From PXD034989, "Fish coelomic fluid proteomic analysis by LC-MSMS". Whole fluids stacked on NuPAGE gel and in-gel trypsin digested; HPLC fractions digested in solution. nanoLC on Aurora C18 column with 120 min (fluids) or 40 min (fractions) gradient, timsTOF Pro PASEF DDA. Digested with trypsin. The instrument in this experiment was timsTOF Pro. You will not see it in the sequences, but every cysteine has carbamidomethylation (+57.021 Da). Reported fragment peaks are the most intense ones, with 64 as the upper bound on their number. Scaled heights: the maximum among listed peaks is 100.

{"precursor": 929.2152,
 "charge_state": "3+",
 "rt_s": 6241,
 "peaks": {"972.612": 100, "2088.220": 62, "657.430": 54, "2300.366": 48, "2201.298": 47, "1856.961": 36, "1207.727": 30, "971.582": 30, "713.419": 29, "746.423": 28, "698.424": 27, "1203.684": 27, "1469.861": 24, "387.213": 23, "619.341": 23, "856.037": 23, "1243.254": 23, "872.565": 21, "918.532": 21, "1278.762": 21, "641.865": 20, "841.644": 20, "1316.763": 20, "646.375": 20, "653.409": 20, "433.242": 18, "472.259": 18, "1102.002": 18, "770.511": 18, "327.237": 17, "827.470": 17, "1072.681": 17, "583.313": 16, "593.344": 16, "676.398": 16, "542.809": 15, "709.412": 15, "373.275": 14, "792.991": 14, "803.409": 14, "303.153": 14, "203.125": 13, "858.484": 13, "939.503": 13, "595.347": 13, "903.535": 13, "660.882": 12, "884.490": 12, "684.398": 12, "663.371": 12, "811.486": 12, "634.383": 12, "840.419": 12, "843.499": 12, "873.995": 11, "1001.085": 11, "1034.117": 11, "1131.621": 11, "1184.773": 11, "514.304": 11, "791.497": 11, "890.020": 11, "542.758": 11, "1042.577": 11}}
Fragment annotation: 373.275 y3, 657.430 y6, 770.511 y7, 972.612 y9, 1184.773 y11, 1469.861 y14, 856.037 y16(2+), 2088.220 y19, 2201.298 y20, 2300.366 y21, 698.424 b7, 1203.684 b11, 1316.763 b12, 827.470 b8-18, 593.344 b11-18(2+), 203.125 a2
Call: MVAAIVLFETKLPMGLVTTLANVLLK
ID confidence: good, 90%
Mods: none; Calculated mass: 2784.6261 Da; Precursor mass error: -0.8 ppm; Matched intensity: 39%; Bond coverage: 11 of 25; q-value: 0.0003; Order not shown by the fragments: M1-I5, F8-T10, P13-G15, L16-V17, A21-V23, L24-K26